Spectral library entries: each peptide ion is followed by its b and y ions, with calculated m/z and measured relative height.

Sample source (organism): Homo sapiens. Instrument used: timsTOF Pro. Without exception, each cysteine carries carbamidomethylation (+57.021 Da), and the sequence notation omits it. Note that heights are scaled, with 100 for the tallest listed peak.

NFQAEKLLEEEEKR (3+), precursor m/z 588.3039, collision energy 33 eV
687.367=100 y11++
587.327=95 y9++
561.299=94 y4
932.468=81 y7
432.257=77 y3
819.384=77 y6
690.342=60 y5
751.396=57 y12++
1045.552=57 y8
824.931=36 y13++

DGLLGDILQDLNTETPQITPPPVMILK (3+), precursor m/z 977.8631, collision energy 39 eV
667.399=100 y12++
373.281=71 y3
717.923=67 y13++
456.245=55 b5
797.440=49 b8
684.356=46 b7
399.224=44 b4
1124.616=41 y20++
571.272=41 b6
995.596=40 y9
1040.526=40 b10
797.495=38 y7
700.443=35 y6
1004.045=29 y18++
1333.791=27 y12
894.548=21 y8
1108.680=11 y10

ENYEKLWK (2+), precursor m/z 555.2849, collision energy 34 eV
244.093=100 b2
866.477=66 y6
333.192=62 y2
963.457=45 b7
446.276=39 y3
777.378=38 b6
664.294=34 b5
574.371=18 y4

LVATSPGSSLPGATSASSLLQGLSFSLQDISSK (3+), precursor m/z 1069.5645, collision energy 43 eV
1070.560=100 y21++
984.518=81 y19++
1409.727=79 y13
1368.208=71 y28++
800.415=68 b9
213.160=62 b2
234.145=61 y2
677.346=59 y6
1111.563=59 y10
321.177=57 y3
913.499=52 b10
1281.668=51 y12
284.197=49 b3
705.367=42 y13++
1462.248=39 y30++
626.351=39 b7
790.430=38 y7
385.245=38 b4
1147.597=37 y23++
1024.531=36 y9
472.277=32 b5
549.288=31 y5
761.909=30 y14++
877.463=27 y8
1224.647=27 y11
1411.724=19 y29++
1239.658=10 b14

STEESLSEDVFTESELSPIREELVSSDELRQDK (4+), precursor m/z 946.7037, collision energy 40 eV
1001.016=100 y17++
647.288=91 b6
1165.595=91 y20++
1230.117=91 y21++
262.140=84 y2
903.453=84 y7
1122.079=77 y19++
1077.517=72 y9
990.485=68 y8
534.204=64 b5
447.172=60 b4
1176.585=56 y10
957.500=10 y16++
1454.617=9 b13

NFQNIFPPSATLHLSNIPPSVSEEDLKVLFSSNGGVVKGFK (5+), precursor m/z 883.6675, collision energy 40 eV
504.220=100 b4
840.496=87 y16++
1212.145=78 y23++
351.203=76 y3
617.304=64 b5
1226.653=50 y12
479.298=45 y4

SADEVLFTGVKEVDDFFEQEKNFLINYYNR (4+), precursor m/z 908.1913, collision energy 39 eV
842.416=100 y6
403.146=83 b4
502.214=80 b5
615.298=64 b6
421.711=45 y6++
1434.696=45 y23++
745.872=44 b14++
615.289=43 y4
452.225=42 y3
688.359=41 b13++
729.331=39 y5
672.857=37 y10++
1070.510=37 y16++
762.367=34 b7
1012.997=33 y15++
551.788=33 y8++
1143.526=33 b20++
863.415=32 b8
939.463=29 y14++
274.103=29 b3
865.928=29 y13++
1264.595=28 b22++
1128.024=28 y17++
1207.573=28 b21++
1344.706=26 y10
1019.504=26 b10
1384.172=25 y22++
1216.611=24 y9
1355.661=23 y21++
801.407=22 y12++
1338.129=22 b23++
955.500=21 y7
1177.558=21 y18++
1276.642=20 b12
1102.568=19 y8
920.436=18 b9
1306.127=17 y20++
1079.005=17 b19++
1242.079=17 y19++
1375.710=14 b13
737.378=14 y11++
1473.749=6 y11

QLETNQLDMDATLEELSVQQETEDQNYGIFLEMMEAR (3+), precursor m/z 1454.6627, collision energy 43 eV
506.239=100 y4
1166.515=73 y19++
472.240=60 b4
1073.493=58 b9
1359.644=58 y11
1316.107=53 y22++
766.322=52 y6
1216.049=51 y20++
879.406=48 y7
973.935=47 y16++
637.280=45 y5
1259.565=45 y21++
1026.475=42 y8
1102.485=40 y18++
1188.520=40 b10
1360.605=40 b12
1259.557=38 b11
1473.687=31 y12
827.426=30 b7
1139.559=28 y9
1196.580=22 y10
1445.150=17 y24++
858.890=6 y14++

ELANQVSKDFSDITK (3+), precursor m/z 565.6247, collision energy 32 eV
825.399=100 y7
726.870=79 y13++
361.245=58 y3
520.767=51 y9++
710.372=39 y6
1139.594=37 y10
1040.526=35 y9
953.494=35 y8
476.271=17 y4

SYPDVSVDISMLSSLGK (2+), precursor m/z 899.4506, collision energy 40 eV
649.283=100 b6
604.366=66 y6
1236.650=63 y12
1050.550=56 y10
822.439=55 y8
1149.618=46 y11
562.251=45 b5
935.523=44 y9
735.407=44 y7
317.218=43 y3
463.182=42 b4
251.103=35 b2
1547.799=27 y15
1481.683=8 b14

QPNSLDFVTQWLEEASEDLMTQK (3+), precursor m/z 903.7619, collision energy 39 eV
275.171=100 y2
376.219=98 y3
620.344=72 y5
1130.548=70 b10
901.441=58 b8
1022.482=45 y9
1316.627=43 b11